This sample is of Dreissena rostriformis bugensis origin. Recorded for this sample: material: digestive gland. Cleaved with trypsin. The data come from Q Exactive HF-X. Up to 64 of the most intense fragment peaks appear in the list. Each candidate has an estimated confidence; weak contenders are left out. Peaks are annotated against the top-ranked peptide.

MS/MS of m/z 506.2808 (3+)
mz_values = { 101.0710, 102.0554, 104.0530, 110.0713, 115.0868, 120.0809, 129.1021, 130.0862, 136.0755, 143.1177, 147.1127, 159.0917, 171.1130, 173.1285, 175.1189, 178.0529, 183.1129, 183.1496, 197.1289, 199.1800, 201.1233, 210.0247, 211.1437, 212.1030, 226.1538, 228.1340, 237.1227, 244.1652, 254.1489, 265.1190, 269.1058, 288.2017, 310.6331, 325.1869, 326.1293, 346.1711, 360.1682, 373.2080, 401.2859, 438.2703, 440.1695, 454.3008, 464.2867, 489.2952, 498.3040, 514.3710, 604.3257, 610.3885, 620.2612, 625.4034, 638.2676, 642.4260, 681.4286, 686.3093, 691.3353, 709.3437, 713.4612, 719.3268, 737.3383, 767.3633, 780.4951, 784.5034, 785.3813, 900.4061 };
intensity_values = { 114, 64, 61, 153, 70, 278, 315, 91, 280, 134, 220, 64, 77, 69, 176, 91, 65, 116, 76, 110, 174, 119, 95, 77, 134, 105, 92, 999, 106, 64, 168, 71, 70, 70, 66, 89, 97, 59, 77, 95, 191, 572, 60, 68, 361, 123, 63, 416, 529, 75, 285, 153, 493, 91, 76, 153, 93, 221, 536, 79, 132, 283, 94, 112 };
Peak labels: 244.1652 y2+ | 454.3008 y4+ | 737.3383 b8+ | 620.2612 b7-H2O+ | 681.4286 y7+ | 610.3885 y6+ | 129.1021 y1-H2O+ | 638.2676 b7+ | 719.3268 b8-H2O+ | 147.1127 y1+ | 440.1695 b5+ | 201.1233 TV internal | 269.1058 b2+ | 110.0713 imm H | 709.3437 a8+ | 143.1177 VA-CO internal | 226.1538 y2-H2O+ | 780.4951 y8+ | 183.1496 PL-CO internal | 254.1489 GVP internal | 228.1340 VAG internal | 360.1682 b8-H2O++ | 211.1437 PL internal | 130.0862 y1-NH3+ | 212.1030 GGP internal | 171.1130 VA internal | 197.1289 VP internal | 310.6331 b7-H2O++ | 325.1869 AGVP internal | 173.1285 TV-CO internal | 326.1293 b3+ | 183.1129 TV-H2O internal | 104.0530 imm M
Matches:
#1 MHGGGPTVVAGVPLPK: 0.99
Chemical formula: C68H113N19O18S
Theoretical neutral mass: 1515.8232 Da
Share of listed intensity explained: 66%
Backbone bonds with an ion: 10 of 15
Measured neutral mass: 1515.821 Da